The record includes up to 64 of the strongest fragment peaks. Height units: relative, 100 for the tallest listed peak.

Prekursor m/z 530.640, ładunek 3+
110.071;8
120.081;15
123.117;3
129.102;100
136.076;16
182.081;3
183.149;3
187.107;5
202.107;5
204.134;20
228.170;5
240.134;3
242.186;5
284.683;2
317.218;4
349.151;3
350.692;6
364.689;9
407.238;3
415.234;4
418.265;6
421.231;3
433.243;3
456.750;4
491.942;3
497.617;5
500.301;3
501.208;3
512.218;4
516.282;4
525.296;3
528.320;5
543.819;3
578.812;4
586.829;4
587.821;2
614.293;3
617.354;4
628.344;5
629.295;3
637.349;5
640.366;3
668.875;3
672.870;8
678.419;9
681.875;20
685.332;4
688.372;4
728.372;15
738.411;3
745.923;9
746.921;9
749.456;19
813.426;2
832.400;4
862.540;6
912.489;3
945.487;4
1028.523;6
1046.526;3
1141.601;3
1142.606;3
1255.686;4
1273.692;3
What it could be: {"VKEFSHIAFLTIKG": 0.99}
Mods: none | Calculated monoisotopic mass: 1588.8977 Da | Matched intensity: 48% | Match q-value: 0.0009 | Taxon: Homo sapiens
Peak assignments: y2 at 204.134, y12^2 at 681.875, y7 at 749.456, b6 at 728.372, imm F at 120.081, y13^2 at 745.923, b6^2 at 364.689, y6 at 678.419, y12-18^2 at 672.870, imm H at 110.071, y8 at 862.540, y4 at 418.265, y13^3 at 497.617, b2 at 228.170, internal IK at 242.186, b11^2 at 637.349, b11-18^2 at 628.344, y2-17 at 187.107, b11-18 at 1255.686, b10^2 at 586.829, y11^2 at 617.354, b8^2 at 456.750, y3 at 317.218, y10^2 at 543.819, b8 at 912.489, internal EFSH at 501.208, b7^2 at 421.231, b11 at 1273.692, internal AFLT at 433.243, y9^2 at 500.301

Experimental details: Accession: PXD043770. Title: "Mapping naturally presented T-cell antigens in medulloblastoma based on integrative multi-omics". The sample under study is from Homo sapiens. Data were acquired on peptides that had not been treated with a protease. Instrument: Orbitrap Fusion Lumos (fragmentation by HCD).